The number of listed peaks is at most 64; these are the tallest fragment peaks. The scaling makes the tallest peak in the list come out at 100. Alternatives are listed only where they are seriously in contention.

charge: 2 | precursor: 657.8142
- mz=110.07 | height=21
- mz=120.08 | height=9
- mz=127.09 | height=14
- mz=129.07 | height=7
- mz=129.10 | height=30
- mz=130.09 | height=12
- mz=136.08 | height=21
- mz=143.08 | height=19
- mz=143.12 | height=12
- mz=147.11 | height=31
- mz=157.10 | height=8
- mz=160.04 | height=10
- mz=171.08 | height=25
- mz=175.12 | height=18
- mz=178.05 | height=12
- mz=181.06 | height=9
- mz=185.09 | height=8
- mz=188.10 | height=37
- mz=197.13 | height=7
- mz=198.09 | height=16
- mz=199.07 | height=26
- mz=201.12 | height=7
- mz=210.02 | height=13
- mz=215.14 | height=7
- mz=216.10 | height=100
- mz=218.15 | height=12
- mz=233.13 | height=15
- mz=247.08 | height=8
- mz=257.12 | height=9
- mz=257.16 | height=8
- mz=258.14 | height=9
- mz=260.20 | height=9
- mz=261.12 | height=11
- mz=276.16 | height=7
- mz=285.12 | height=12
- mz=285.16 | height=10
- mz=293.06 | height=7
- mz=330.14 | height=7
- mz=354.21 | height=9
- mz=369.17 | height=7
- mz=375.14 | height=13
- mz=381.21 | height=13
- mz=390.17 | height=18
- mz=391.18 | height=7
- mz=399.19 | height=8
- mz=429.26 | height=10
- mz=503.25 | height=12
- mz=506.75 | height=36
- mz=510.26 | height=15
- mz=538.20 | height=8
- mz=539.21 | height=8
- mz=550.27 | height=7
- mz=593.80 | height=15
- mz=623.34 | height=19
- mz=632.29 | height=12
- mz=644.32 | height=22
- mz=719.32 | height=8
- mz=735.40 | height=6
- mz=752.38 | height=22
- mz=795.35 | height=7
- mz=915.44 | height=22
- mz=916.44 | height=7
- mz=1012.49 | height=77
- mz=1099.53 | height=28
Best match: NTSPYEIEYAK
Reliability: 99%
Could also be: -
Molecular formula: C59H87N13O21
Calculated monoisotopic mass: 1313.6139 Da
Error: -0.1 ppm
Bond coverage: 9 of 10
Peak identities: y1-H2O at 129.10 | y1-NH3 at 130.09 | immonium Y at 136.08 | y1 at 147.11 | int(SP-CO) at 157.10 | int(SP) at 185.09 | a2 at 188.10 | b2-H2O at 198.09 | b2-NH3 at 199.07 | y2-NH3 at 201.12 | b2 at 216.10 | y2 at 218.15 | int(PY-CO) at 233.13 | int(PY) at 261.12 | b3-H2O at 285.12 | y3 at 381.21 | int(PYE) at 390.17 | int(PYEI) at 503.25 | y8 2+ at 506.75 | y4 at 510.26 | y9 2+ at 550.27 | y5 at 623.34 | int(PYEIE) at 632.29 | y6 at 752.38 | int(PYEIEY) at 795.35 | y7 at 915.44 | y8 at 1012.49 | y9 at 1099.53

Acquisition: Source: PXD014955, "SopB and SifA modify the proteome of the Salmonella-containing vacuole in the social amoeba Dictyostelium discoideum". The study's record names Dictyostelium discoideum and Salmonella enterica subsp. enterica serovar Typhimurium str. 14028S. The sample: fraction: gel slice 3. Digested with trypsin. For these measurements the instrument was Q Exactive and fragmentation was done by HCD.